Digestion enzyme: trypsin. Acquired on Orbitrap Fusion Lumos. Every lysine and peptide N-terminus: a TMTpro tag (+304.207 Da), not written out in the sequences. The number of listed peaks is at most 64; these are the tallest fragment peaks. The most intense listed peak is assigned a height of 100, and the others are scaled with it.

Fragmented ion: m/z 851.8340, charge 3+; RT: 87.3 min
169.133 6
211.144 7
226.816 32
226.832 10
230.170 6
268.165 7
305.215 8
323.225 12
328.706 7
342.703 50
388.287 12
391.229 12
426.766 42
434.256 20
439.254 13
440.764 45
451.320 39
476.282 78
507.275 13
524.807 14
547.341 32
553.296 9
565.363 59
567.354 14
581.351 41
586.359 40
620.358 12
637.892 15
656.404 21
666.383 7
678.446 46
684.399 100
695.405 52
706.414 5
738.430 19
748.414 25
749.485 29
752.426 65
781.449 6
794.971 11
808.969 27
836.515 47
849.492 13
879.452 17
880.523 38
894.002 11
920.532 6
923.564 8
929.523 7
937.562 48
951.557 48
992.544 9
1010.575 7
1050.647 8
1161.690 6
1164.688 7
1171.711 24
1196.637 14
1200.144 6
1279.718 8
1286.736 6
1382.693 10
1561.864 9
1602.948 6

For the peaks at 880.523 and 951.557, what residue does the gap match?
Peak-to-peak difference 71.034; matches alanine (A), residue mass 71.037.

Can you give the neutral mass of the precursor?
Using (m/z − 1.00728) × 3, the mass is 2552.480 Da.

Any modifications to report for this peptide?
No, none.

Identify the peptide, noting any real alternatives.
ELHPVAPLLDNLTSALNK (prob. 99%)

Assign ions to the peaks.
[(211.144, "internal PL"), (268.165, "internal PVA"), (305.215, "cleaved tag"), (342.703, "b3++"), (391.229, "b4++"), (434.256, "b1"), (439.254, "internal PLLD"), (440.764, "b5++"), (451.320, "y1"), (476.282, "b6++"), (524.807, "b7++"), (547.341, "b2"), (553.296, "internal PLLDN"), (565.363, "y2"), (581.351, "b8++"), (637.892, "b9++"), (656.404, "a3"), (666.383, "b3-H2O"), (678.446, "y3"), (684.399, "b3"), (695.405, "b10++"), (749.485, "y4"), (752.426, "b11++"), (781.449, "b4"), (808.969, "b12++"), (836.515, "y5"), (880.523, "b5"), (894.002, "b14-H2O++"), (920.532, "y6-NH3"), (923.564, "a6"), (929.523, "b15-H2O++"), (937.562, "y6"), (951.557, "b6"), (1050.647, "y7"), (1161.690, "b8"), (1164.688, "y8"), (1279.718, "y9"), (1602.948, "y12")]

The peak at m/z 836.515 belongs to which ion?
Ion: y5. m/z: 836.515. Corresponds to the last 5 residues (SALNK), charge 1+.

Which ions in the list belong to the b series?
b1, b2, b3, b4, b5, b6, b7, b8, b9, b10, b11 and b12.

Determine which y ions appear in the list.
y1, y2, y3, y4, y5, y6, y7, y8, y9 and y12.